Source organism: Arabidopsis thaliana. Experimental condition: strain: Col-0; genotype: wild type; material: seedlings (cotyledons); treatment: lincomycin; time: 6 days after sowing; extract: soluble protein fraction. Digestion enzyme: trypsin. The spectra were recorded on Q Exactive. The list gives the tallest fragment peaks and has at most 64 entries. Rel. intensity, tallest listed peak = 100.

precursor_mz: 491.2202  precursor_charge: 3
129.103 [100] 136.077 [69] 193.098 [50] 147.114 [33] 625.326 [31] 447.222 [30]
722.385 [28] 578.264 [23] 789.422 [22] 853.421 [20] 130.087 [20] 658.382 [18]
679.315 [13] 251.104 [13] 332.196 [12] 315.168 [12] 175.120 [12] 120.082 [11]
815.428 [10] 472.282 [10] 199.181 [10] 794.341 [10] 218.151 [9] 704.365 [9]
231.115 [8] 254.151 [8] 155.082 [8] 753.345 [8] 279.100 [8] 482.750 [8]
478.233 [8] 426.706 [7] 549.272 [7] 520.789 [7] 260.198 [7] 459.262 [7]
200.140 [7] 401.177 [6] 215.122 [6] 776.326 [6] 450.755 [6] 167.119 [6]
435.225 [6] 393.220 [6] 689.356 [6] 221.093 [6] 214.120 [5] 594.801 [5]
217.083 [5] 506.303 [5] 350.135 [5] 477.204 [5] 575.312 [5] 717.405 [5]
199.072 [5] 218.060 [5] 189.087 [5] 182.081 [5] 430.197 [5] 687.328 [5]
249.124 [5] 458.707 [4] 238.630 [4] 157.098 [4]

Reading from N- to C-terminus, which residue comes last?
It is lysine (K).

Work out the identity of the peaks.
147.114 = y1, 218.151 = y2, 332.196 = y3, 447.222 = y4, 578.264 = y5, 679.315 = y6, 794.341 = y7, 200.140 = b2, 315.168 = b3, 478.233 = b4, 549.272 = b5, 129.103 = y1-H2O, 130.087 = y1-NH3, 430.197 = y4-NH3, 776.326 = y7-H2O, 350.135 = DYA internal, 136.077 = imm. Y

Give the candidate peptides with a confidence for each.
* AKDYAEDTMDNAK	99%

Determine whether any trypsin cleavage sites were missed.
Number missed: 1, directly after K2.

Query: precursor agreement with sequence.
Error in ppm: +6.2 (calculated m/z 491.2172).

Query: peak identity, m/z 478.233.
The peak at m/z 478.233 is the ion b4, which here means the first 4 residues (AKDY), charge 1+.

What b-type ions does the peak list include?
b2, b3, b4 and b5.